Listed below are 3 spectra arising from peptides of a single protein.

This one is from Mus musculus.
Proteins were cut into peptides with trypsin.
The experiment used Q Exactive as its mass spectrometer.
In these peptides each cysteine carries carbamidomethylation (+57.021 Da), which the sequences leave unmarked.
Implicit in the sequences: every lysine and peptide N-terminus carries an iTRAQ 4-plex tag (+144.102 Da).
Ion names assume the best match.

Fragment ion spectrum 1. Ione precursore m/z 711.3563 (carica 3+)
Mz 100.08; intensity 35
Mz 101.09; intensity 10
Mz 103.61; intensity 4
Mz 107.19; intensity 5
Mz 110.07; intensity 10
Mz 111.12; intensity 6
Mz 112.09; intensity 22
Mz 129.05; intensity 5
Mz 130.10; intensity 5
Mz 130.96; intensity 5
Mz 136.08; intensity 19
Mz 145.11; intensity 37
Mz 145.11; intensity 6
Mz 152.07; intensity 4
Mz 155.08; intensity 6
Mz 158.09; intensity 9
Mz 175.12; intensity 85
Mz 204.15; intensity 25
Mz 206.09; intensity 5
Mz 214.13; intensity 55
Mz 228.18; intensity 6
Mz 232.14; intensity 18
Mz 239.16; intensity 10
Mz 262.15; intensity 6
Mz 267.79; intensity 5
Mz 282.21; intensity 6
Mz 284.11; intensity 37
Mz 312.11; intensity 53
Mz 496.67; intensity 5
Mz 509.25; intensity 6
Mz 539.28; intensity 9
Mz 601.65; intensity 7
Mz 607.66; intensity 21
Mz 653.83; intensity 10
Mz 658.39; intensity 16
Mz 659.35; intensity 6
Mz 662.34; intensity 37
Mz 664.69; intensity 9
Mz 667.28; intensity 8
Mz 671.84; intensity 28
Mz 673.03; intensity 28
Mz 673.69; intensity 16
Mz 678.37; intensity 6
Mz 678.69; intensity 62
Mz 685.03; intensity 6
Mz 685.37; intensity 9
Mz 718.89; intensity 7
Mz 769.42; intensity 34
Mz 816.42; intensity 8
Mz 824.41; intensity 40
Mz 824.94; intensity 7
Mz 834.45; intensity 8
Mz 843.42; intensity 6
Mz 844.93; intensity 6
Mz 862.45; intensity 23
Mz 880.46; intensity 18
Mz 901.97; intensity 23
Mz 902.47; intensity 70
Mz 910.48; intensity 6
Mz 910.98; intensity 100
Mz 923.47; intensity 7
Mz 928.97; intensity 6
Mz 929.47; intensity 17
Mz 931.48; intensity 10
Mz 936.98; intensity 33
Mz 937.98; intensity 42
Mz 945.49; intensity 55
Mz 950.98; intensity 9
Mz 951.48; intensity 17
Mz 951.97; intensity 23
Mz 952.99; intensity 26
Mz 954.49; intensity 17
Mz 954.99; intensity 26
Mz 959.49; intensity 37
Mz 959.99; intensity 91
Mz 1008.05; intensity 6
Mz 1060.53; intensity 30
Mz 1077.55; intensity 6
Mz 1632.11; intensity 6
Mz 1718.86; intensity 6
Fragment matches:
R-NH3 immonium: 112.09
Y immonium: 136.08
tag ion: 145.11
y1-NH3: 158.09
y1: 175.12
a1: 284.11
b1: 312.11
y5: 509.25
y10++: 539.28
y16+++: 607.66
precursor-H3PO4+++: 678.69
y12++: 718.89
y13++: 769.42
y8: 824.41
y14-H2O++: 824.94
y15++: 862.45
y16-H2O++: 901.97
y16-NH3++: 902.47
y16++: 910.98
y10-NH3: 1060.53
y10: 1077.55
Candidate: S[+79.9663]PGETSKPRPFAGGGYR
Match probability: 98%

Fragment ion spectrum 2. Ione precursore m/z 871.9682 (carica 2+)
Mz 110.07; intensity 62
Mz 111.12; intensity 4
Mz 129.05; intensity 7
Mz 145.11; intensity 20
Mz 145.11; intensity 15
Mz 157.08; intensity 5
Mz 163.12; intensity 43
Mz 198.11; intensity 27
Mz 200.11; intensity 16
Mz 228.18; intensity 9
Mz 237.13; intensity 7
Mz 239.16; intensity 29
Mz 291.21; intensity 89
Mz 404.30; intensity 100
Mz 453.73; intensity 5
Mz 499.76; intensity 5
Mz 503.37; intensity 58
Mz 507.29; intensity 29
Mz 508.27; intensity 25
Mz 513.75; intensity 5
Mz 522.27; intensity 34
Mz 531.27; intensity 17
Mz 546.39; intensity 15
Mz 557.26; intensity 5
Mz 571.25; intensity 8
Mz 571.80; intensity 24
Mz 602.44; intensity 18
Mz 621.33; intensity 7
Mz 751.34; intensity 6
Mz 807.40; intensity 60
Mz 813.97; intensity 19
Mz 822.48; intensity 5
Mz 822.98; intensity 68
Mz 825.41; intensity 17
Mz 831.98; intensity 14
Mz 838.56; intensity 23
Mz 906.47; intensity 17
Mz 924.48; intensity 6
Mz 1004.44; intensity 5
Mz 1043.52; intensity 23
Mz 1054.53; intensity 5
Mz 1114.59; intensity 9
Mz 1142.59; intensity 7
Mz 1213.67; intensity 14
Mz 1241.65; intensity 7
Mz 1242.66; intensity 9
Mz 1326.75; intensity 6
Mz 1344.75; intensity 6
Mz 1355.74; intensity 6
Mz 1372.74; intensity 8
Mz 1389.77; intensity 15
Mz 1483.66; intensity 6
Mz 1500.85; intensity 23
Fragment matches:
H immonium: 110.07
tag ion: 145.11
internal-VH: 237.13
y1: 291.21
y2: 404.30
b7-H3PO4++: 453.73
y3: 503.37
b3-H3PO4: 507.29
b8-H3PO4++: 522.27
b8++: 571.25
b9-H3PO4++: 571.80
y4: 602.44
b10-H3PO4++: 621.33
b6-H3PO4: 807.40
precursor-H3PO4++: 822.98
y6: 838.56
b7-H3PO4: 906.47
b7: 1004.44
b8-H3PO4: 1043.52
b9-H3PO4: 1142.59
b10-H3PO4: 1241.65
b10-H3PO4 M+1: 1242.66
y11-H3PO4: 1344.75
Candidate: RHS[+79.9663]GQDVHVVLK
Match probability: 99%

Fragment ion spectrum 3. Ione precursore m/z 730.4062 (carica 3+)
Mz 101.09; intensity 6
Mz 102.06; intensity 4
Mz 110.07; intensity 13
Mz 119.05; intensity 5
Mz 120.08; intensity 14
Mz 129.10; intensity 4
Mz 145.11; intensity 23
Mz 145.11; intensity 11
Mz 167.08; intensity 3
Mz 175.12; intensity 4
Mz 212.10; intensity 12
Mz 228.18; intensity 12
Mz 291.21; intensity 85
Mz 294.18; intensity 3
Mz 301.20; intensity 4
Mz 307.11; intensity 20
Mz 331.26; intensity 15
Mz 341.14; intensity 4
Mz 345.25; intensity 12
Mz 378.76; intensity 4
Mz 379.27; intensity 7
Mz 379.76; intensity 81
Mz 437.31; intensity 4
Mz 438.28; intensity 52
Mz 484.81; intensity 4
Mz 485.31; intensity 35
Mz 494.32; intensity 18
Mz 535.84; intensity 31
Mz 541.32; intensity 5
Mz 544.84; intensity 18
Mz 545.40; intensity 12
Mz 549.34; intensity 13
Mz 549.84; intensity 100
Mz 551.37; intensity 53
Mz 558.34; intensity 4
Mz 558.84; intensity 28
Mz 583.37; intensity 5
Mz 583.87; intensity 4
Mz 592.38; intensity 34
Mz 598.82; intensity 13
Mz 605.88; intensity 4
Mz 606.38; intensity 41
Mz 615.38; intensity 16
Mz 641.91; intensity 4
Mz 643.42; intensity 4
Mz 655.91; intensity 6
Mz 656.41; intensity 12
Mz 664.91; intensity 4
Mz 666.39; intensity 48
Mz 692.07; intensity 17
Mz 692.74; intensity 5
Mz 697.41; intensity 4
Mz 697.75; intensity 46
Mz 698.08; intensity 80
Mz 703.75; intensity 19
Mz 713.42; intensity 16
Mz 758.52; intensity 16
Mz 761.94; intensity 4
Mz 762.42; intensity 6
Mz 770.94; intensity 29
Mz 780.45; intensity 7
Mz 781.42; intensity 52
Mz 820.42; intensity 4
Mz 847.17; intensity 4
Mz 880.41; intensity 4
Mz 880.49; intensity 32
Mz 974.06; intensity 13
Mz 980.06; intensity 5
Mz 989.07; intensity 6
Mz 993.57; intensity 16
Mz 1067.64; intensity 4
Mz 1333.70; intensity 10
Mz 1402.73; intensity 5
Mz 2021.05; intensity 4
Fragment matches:
E immonium: 102.06
F immonium: 120.08
tag ion: 145.11
internal-PN: 212.10
y1: 291.21
internal-PNE: 341.14
b2++: 345.25
b3-H3PO4++: 379.76
y2: 438.28
b5-H3PO4++: 485.31
b6-H3PO4++: 549.84
y3: 551.37
b6++: 598.82
b7-H3PO4++: 606.38
b8-H3PO4++: 655.91
y4: 666.39
precursor-H3PO4+++: 697.75
precursor-H3PO4+++ M+1: 698.08
b9-H3PO4++: 713.42
b3-H3PO4: 758.52
b10-H3PO4++: 770.94
y5: 781.42
y6: 880.49
y7: 993.57
y10: 1333.70
y11-H3PO4: 1402.73
Candidate: KKS[+79.9663]PNELVDDLFK
Match probability: 99%

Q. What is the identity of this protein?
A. NSFL1 cofactor p47 (Nsfl1c, Q9CZ44).

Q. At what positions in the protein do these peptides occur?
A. KKSPNELVDDLFK (112-124), SPGETSKPRPFAGGGYR (140-156), RHSGQDVHVVLK (174-185).

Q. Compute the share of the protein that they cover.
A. 42 out of 370 residues (11%).